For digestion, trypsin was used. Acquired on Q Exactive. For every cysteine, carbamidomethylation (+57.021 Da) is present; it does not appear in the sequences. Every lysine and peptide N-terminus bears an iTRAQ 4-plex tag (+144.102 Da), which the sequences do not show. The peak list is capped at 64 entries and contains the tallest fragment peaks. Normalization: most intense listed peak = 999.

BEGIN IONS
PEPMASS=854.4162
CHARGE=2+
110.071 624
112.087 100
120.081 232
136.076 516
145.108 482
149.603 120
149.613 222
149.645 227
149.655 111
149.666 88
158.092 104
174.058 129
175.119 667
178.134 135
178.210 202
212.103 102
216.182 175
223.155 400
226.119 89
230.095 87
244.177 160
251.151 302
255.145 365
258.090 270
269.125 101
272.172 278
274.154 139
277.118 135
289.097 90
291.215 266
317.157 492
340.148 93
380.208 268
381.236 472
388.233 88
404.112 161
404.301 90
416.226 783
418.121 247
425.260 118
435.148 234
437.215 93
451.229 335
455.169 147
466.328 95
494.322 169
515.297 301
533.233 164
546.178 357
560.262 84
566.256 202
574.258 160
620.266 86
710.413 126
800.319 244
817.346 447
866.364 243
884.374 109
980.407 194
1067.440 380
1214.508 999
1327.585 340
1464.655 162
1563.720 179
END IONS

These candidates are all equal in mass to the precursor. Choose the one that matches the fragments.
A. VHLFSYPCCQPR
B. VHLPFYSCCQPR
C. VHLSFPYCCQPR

Which one? A, VHLFSYPCCQPR.

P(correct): 0.99
Fragment annotation: 175.12 is y1; 272.17 is y2; 560.26 is y4; 817.35 is y6; 980.41 is y7; 1067.44 is y8; 1214.51 is y9; 1327.59 is y10; 1464.66 is y11; 244.18 is b1; 381.24 is b2; 494.32 is b3; 158.09 is y1-NH3; 255.15 is y2-NH3; 800.32 is y6-NH3; 710.41 is b5-H2O; 216.18 is a1; 466.33 is a3; 223.16 is int(HL-CO); 226.12 is int(QP); 230.10 is int(PC-CO); 251.15 is int(HL); 258.09 is int(PC); 289.10 is int(CQ); 418.12 is int(PCC); 546.18 is int(PCCQ); 110.07 is imm(H); 112.09 is imm(R-NH3); 120.08 is imm(F); 136.08 is imm(Y); 145.11 is tag ion